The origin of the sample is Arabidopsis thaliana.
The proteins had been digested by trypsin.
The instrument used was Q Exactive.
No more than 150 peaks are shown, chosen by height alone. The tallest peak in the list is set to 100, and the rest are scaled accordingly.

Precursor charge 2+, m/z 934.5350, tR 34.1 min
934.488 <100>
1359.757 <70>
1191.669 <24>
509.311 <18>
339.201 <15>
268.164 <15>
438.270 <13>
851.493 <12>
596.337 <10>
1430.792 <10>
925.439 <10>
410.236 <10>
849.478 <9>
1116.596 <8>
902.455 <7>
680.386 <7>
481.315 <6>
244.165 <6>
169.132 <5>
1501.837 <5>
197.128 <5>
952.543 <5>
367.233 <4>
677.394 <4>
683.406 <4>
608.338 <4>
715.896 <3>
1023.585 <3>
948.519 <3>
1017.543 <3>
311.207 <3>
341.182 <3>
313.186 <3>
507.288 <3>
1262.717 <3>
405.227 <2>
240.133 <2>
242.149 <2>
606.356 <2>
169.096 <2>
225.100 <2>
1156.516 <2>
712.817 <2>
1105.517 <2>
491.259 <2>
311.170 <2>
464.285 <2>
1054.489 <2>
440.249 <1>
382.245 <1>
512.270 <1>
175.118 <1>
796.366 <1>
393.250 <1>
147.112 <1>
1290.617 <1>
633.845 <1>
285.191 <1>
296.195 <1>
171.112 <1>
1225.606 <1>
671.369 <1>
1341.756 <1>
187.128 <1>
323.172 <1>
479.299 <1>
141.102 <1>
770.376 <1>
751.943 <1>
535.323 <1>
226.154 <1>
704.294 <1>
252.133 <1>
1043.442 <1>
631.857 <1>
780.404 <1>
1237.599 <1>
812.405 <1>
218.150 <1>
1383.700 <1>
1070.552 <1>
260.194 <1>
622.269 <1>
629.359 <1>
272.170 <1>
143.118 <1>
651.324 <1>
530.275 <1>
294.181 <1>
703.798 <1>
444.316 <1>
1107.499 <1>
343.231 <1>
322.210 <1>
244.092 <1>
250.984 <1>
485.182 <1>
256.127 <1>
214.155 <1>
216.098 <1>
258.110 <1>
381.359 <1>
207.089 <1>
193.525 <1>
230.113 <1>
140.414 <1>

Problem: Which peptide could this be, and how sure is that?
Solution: VAPVAAPAPAATPAPTAAVPK - almost certain, 99%

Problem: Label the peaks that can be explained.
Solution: 141.102 (int(AP-CO)), 143.118 (a2), 147.112 (y1), 169.096 (int(AP)), 169.132 (int(PV-CO)), 171.112 (b2), 197.128 (int(PV)), 226.154 (y2-H2O), 240.133 (int(AAP)), 242.149 (int(VAA)), 244.165 (y2), 268.164 (b3), 311.170 (int(AAPA)), 339.201 (int(APVA)), 341.182 (int(PAAT)), 343.231 (y3), 367.233 (b4), 438.270 (b5), 440.249 (int(PTAAV)), 481.315 (a6), 507.288 (int(PVAAPA)), 509.311 (b6), 596.337 (y13++), 606.356 (b7), 631.857 (y14++), 671.369 (y15-H2O++), 677.394 (b8), 680.386 (y15++), 683.406 (y7), 715.896 (y16++), 849.478 (y19++), 851.493 (y9), 952.543 (y10), 1023.585 (y11), 1191.669 (y13), 1262.717 (y14), 1341.756 (y15-H2O), 1359.757 (y15), 1430.792 (y16), 1501.837 (y17)

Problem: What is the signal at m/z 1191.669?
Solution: The peak at m/z 1191.669 is assigned to y13, which represents the last 13 residues (PAATPAPTAAVPK), charge 1+.